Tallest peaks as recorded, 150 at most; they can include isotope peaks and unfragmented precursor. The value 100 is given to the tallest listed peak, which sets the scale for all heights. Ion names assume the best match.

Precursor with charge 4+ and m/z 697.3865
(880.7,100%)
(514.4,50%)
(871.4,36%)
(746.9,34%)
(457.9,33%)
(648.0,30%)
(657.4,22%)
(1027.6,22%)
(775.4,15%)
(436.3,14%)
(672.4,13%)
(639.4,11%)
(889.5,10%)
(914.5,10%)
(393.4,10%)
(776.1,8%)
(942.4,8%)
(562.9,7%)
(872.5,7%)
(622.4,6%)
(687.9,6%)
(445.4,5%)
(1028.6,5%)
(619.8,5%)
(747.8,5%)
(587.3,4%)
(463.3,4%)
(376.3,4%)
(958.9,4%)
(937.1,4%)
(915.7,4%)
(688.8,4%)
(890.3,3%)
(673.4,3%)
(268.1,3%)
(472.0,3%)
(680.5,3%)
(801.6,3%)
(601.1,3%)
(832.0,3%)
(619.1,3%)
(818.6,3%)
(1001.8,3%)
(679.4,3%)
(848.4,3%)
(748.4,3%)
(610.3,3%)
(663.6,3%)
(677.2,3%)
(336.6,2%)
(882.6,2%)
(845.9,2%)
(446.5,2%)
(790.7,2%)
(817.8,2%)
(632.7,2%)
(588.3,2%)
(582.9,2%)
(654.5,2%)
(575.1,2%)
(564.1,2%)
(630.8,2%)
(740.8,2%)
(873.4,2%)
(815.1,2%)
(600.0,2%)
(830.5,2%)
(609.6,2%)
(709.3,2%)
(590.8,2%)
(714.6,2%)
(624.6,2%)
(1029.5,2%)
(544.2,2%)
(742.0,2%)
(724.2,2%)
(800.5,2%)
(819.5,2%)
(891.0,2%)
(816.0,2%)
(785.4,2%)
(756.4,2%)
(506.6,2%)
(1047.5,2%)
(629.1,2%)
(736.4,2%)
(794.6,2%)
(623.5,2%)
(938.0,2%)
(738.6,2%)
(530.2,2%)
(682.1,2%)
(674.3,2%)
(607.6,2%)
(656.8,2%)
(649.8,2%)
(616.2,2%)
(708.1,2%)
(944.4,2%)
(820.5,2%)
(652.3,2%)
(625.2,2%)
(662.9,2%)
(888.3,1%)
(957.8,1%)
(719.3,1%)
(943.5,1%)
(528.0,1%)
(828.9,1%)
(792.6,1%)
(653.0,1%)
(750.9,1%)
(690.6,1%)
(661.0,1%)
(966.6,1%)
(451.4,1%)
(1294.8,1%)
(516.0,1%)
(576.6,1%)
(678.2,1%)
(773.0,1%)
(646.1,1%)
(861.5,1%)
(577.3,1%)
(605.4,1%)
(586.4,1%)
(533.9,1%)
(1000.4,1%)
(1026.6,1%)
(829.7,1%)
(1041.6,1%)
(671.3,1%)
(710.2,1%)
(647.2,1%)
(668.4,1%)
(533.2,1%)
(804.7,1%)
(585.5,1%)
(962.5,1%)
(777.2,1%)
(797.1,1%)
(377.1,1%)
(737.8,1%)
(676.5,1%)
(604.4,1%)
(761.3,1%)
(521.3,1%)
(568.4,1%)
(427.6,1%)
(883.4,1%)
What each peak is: 871.4 y8, 436.3 y8^2, 942.4 y9 +A, 746.9 y15^2, 775.4 y16^2 +G, 832.0 y17^2 +L, 880.7 y18^2 +P, 937.1 y19^2 +L, 672.4 b6, 393.4 b7^2 +L, 914.5 b8 +E, 457.9 b8^2, 1027.6 b9 +L, 514.4 b9^2, 648.0 b12^2 +PLG, 673.4 b6 13C, 872.5 y8 13C, 915.7 b8 13C, 943.5 y9 13C, 1028.6 b9 13C
Sequences that fit:
1) (+229.16)-AAASAALELPLGPAPVSVAPQAEAEAR, probability 99%
Formula: C120[13C]4H205N32[15N]O39
Calculated mass: 2785.5177 Da
Matched intensity: 57%
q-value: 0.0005
Protein: SCAN domain-containing protein 1 (SCAND1, P57086)
Protein positions: 66-92
Protein's organism: Homo sapiens
Precursor neutral mass: 2785.517 Da

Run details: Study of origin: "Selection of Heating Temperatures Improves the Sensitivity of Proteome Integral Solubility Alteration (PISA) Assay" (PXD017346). Biological source: Homo sapiens. Experimental condition: material: cell line lysate. Enzyme: trypsin. Instrument: Orbitrap Fusion (fragmentation by CID). Fragments were measured at unit resolution, so match them within 0.5 m/z.